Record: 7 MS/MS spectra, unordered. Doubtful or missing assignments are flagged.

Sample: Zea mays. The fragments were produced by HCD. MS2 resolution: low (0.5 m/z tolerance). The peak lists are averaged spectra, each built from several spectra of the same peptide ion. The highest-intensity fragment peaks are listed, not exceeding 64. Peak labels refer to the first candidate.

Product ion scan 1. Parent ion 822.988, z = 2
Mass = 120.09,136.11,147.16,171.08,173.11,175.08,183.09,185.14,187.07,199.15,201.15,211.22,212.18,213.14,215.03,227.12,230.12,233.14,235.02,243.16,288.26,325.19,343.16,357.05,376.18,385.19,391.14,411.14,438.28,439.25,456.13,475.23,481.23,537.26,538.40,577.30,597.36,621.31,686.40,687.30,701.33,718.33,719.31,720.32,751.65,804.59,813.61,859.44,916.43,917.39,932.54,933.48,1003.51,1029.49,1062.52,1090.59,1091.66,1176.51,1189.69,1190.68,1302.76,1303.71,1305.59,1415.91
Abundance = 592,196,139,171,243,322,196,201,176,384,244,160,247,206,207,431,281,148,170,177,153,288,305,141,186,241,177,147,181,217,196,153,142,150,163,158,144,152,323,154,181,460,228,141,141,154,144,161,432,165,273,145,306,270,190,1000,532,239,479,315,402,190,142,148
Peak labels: 120.09 = imm. F | 175.08 = y1 | 230.12 = b2 | 288.26 = y2 | 325.19 = b3-H2O | 343.16 = b3 | 438.28 = b4-H2O | 439.25 = b4-NH3 | 456.13 = b4 | 538.40 = b5-NH3 | 621.31 = y5 | 701.33 = y6-NH3 | 718.33 = y6 | 719.31 = y6 M+1 | 932.54 = y8 | 933.48 = y8 M+1 | 1003.51 = y9 | 1090.59 = y10 | 1091.66 = y10 M+1 | 1189.69 = y11 | 1190.68 = y11 M+1 | 1302.76 = y12 | 1303.71 = y12 M+1 | 1415.91 = y13
Assignment: QTILVSATIPFSVIR [0.99]

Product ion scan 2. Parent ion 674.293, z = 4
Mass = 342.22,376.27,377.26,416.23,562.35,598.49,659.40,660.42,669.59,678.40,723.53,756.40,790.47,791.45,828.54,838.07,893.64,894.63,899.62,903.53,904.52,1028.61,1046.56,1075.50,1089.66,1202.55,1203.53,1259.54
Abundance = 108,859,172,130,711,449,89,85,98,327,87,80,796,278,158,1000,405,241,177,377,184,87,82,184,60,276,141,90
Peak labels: 376.27 = y4 | 377.26 = y4 M+1 | 416.23 = b3 | 562.35 = y6 | 659.40 = y7-H2O | 790.47 = y8 | 791.45 = y8 M+1 | 838.07 = b14-H2O++ | 903.53 = y9 | 904.52 = y9 M+1 | 1046.56 = a8 | 1089.66 = y11 | 1202.55 = b9 | 1203.53 = b9 M+1 | 1259.54 = b10
Assignment: MHFHDC[+57.0215]FVQGC[+57.0215]DASVLLDADGSGR [0.90]

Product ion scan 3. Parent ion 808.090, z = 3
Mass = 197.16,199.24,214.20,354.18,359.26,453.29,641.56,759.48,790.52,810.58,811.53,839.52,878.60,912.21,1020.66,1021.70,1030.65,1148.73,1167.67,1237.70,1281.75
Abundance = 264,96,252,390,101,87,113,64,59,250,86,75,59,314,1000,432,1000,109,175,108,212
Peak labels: 214.20 = a2 or y2-H2O | 641.56 = y12++ | 759.48 = y21-H2O+++ | 912.21 = y17++ | 1030.65 = y10 | 1167.67 = y11 | 1237.70 = b11-H2O | 1281.75 = y12
Assignment: QLNMLEEGLINHPVVGFGELGR [0.60]; alternatively something unlisted [0.40]

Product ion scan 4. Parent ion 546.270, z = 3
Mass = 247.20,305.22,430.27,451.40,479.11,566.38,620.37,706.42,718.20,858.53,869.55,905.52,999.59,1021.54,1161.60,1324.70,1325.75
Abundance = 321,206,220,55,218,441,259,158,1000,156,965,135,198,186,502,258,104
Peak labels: 479.11 = y11-H2O+++ | 718.20 = y11-H2O++ | 869.55 = y7 | 905.52 = b7 | 1161.60 = y9 | 1324.70 = y10 | 1325.75 = y10 M+1
Assignment: LAQYYEHLSLDER [0.90]

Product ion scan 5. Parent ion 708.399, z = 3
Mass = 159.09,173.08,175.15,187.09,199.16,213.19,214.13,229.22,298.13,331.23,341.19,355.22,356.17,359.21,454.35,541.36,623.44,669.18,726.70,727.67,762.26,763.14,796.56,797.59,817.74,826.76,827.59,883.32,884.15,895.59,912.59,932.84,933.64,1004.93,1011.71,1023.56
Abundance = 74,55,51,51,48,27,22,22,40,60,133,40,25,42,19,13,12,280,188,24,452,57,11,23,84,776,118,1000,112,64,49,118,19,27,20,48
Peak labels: 173.08 = b2 | 175.15 = y1 | 331.23 = a4 | 341.19 = b4-H2O | 359.21 = b4 | 669.18 = y13++ | 726.70 = y14++ | 762.26 = y15++ | 817.74 = y16-H2O++ | 826.76 = y16++ | 883.32 = y17++ | 895.59 = y9-NH3 | 912.59 = y9 | 932.84 = y18++ | 1004.93 = y20++ | 1011.71 = y10
Assignment: N[+0.9840]GSVLEADIVIVGVGGRPLTR [0.99]

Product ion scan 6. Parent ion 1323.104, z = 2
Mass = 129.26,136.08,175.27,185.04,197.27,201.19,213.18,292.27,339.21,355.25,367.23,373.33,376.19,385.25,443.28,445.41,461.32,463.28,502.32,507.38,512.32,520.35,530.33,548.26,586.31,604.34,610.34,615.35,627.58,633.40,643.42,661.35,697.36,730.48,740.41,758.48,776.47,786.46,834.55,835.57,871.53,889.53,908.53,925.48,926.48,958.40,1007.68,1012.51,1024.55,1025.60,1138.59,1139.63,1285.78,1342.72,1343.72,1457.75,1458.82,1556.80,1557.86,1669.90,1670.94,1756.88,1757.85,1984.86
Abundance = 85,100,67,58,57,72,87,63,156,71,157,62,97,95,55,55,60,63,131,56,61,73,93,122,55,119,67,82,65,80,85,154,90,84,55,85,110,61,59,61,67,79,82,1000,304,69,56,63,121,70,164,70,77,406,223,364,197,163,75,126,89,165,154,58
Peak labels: 136.08 = imm. Y | 175.27 = y1 | 367.23 = b4-H2O | 385.25 = b4 | 445.41 = y3-H2O | 463.28 = y3 | 520.35 = a5 | 530.33 = b5-H2O | 548.26 = b5 | 610.34 = y4 | 633.40 = a6 | 643.42 = b6-H2O | 661.35 = b6 | 697.36 = y5 | 758.48 = b7-H2O | 776.47 = b7 | 835.57 = y14++ | 871.53 = b8-H2O | 889.53 = b8 | 908.53 = y7-NH3 | 925.48 = y7 | 926.48 = y7 M+1 | 958.40 = b9-H2O | 1024.55 = y8 | 1025.60 = y8 M+1 | 1138.59 = y9 | 1139.63 = y9 M+1 | 1342.72 = y11 | 1457.75 = y12 | 1458.82 = y12 M+1 | 1556.80 = y13 | 1557.86 = y13 M+1 | 1669.90 = y14 | 1670.94 = y14 M+1 | 1756.88 = y15 | 1757.85 = y15 M+1 | 1984.86 = y17
Assignment: N[+0.9840]GPDYIDISLVDGFNVPMSFQC[+57.0215]R [0.99]

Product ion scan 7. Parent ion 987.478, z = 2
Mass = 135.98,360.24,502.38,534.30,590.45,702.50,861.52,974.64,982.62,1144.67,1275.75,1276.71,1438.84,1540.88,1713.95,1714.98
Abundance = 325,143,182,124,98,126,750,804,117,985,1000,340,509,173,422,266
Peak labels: 135.98 = imm. Y | 502.38 = y4 | 861.52 = y7 | 974.64 = y8 | 982.62 = b9-H2O | 1144.67 = y10 | 1275.75 = y11 | 1276.71 = y11 M+1 | 1438.84 = y12 | 1713.95 = y15 | 1714.98 = y15 M+1
Assignment: LM[+15.9949]SSTYMVALC[+57.0215]QAVDLR [0.90]